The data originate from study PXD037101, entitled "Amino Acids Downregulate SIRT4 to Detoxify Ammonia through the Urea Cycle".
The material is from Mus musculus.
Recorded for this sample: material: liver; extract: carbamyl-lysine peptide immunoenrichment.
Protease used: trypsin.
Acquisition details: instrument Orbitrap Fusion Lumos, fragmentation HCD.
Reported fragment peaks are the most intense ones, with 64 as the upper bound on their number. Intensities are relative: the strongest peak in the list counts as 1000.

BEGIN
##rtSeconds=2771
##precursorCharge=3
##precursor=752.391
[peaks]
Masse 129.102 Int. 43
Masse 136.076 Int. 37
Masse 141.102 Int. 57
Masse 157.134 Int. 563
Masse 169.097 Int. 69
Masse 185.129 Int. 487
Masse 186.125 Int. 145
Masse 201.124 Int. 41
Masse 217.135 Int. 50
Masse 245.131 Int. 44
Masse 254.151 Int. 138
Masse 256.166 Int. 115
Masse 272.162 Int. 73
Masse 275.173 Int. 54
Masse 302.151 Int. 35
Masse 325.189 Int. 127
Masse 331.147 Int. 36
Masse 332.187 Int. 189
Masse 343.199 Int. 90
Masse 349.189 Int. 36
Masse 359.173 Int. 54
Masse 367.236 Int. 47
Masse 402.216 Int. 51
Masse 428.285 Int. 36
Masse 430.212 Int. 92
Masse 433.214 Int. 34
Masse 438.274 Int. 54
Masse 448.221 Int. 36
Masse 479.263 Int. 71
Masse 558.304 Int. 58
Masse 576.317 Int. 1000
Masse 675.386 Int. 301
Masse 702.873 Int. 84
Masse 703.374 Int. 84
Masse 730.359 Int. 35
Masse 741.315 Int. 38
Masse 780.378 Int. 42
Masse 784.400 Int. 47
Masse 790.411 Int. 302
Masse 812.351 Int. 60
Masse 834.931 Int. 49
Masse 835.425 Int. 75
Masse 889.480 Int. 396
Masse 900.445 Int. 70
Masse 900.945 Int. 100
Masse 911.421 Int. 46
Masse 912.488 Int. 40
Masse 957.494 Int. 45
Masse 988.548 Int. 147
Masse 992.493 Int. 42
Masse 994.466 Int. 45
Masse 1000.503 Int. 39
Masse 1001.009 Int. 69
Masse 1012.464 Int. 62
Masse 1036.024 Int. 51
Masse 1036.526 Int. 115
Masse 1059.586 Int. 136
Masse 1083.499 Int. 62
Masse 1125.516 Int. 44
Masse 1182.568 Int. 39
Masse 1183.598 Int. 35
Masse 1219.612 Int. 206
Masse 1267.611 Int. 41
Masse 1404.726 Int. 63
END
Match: ALASLMTYK[+57.0215]C[+57.0215]AVVDVPFGGAK 90%
Chemical formula: C101H163N25O29S2
Calculated monoisotopic mass: 2254.1490 Da
Explained intensity: 79%
Bond coverage: 16 of 20
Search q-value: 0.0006
Measured neutral mass: 2254.151 Da
Residues the ladder does not order: A1-L2, F17-G18, G19-K21
Peak assignments:
* 275.17 = y3 +GAK
* 479.26 = y5 +FG
* 576.32 = y6 +P
* 675.39 = y7 +V
* 790.41 = y8 +D
* 889.48 = y9 +V
* 988.55 = y10 +V
* 1059.59 = y11 +A
* 1219.61 = y12 +C[+57.0215]
* 1404.73 = y13 +K[+57.0215]
* 702.87 = y13^2
* 784.40 = y14^2 +Y
* 834.93 = y15^2 +T
* 900.45 = y16^2 +M
* 1000.50 = y18^2 +SL
* 1036.02 = y19^2 +A
* 185.13 = b2 +AL
* 256.17 = b3 +A
* 343.20 = b4 +S
* 1267.61 = b11
* 129.10 = y1-H2O
* 201.12 = y2-NH3
* 325.19 = b4-H2O
* 438.27 = b5-H2O
* 157.13 = a2
* 245.13 = LM internal
* 254.15 = LAS-H2O internal
* 272.16 = LAS internal
* 302.15 = PFG internal
* 331.15 = C[+57.0215]AV internal
* 349.19 = YK[+57.0215] internal
* 359.17 = PFGG internal
* 430.21 = C[+57.0215]AVV internal
* 433.21 = SLMT internal
* 136.08 = immonium Y
* 703.37 = y13^2 M+1
* 900.95 = y16^2 M+1
* 1001.01 = y18^2 M+1
* 1036.53 = y19^2 M+1